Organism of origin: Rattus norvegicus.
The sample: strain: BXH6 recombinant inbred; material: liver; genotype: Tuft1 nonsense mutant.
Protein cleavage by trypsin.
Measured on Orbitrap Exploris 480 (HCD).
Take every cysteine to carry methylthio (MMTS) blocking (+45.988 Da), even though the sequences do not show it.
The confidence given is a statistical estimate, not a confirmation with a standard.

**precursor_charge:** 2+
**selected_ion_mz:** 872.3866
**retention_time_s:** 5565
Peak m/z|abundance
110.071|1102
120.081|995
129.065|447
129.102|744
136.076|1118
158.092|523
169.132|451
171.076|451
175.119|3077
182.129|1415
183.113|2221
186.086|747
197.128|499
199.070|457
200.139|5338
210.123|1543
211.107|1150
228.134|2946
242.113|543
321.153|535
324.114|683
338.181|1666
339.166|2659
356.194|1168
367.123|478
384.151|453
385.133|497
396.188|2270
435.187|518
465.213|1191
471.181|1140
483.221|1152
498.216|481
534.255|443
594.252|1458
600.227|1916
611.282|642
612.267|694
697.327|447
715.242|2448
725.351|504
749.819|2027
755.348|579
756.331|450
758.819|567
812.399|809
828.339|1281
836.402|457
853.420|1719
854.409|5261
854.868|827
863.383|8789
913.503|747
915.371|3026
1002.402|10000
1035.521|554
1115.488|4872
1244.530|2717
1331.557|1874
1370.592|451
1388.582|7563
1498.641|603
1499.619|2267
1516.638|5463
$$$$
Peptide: QVQGSEISSIDEFCR (prob. 0.99)
Mods: only the fixed ones; Monoisotopic mass: 1742.7604 Da; Neutral mass: 1742.759 Da; Residues whose order the peaks leave open: Q1-V2, I10-D11
Assigned peaks: 120.081: F immonium, 158.092: y1-NH3, 175.119: y1, 186.086: int QG, 200.139: a2, 210.123: b2-H2O, 211.107: b2-NH3, 228.134: b2, 324.114: y2, 338.181: b3-H2O, 339.166: b3-NH3, 356.194: b3, 396.188: b4-NH3, 471.181: y3, 483.221: b5-NH3, 600.227: y4, 611.282: b6-H2O, 612.267: b6-NH3, 725.351: b7-NH3, 749.819: y13-H2O++, 758.819: y13++, 828.339: y6, 863.383: precursor-H2O++, 915.371: y7, 1002.402: y8, 1115.488: y9, 1244.530: y10, 1331.557: y11, 1388.582: y12, 1498.641: y13-H2O, 1499.619: y13-NH3, 1516.638: y13